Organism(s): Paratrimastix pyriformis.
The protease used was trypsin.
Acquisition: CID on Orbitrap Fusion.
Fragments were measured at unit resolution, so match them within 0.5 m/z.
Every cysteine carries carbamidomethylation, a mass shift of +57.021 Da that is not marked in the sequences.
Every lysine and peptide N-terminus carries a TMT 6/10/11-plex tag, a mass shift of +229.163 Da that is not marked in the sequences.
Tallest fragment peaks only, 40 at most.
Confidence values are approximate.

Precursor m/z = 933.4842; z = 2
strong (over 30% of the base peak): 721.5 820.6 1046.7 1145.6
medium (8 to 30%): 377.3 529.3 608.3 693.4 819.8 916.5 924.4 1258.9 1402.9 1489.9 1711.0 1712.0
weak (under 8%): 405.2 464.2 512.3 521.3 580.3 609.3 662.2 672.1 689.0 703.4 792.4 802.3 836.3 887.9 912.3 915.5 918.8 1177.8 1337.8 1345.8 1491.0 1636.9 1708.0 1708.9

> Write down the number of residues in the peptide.
It has 14 residues.

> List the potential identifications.
FSGSIVLPFCPCPR
Conf.: near certain

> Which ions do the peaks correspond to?
820.6 is b6, 721.5 is b5, 1046.7 is y8, 1145.6 is y9, 608.3 is b4, 1489.9 is y13, 916.5 is y7-17, 1402.9 is y12, 1258.9 is y10, 693.4 is a5, 529.3 is y4, 377.3 is b1, 924.4 is p-18^2+, 464.2 is b2, 1337.8 is b10, 1345.8 is y11, 703.4 is b5-18, 512.3 is y4-17, 792.4 is a6, 521.3 is b3, 580.3 is a4, 836.3 is y6, 1177.8 is b9, 609.3 is b4 iso1, 1491.0 is y13 iso1

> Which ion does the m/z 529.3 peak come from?
You are looking at y4 at m/z 529.3, which corresponds to the last 4 residues (PCPR), charge 1+.